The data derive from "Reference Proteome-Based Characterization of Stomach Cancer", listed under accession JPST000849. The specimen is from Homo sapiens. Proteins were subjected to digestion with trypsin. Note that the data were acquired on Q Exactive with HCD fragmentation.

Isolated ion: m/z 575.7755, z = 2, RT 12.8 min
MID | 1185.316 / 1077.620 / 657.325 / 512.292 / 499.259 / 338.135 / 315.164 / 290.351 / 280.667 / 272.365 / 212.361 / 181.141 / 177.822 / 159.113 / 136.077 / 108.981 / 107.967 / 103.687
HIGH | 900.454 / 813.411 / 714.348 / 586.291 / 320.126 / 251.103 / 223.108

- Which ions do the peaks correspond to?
  imm. Y: 136.077
y1: 181.141
a2: 223.108
b2: 251.103
int SVGA: 315.164
b3-H2O: 320.126
b3: 338.135
y5: 499.259
y6: 586.291
y7: 657.325
y8: 714.348
y9: 813.411
y10: 900.454

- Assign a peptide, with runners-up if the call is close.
  SYSVGASGSSSR[Label:13C(6)] (prob. 0.99)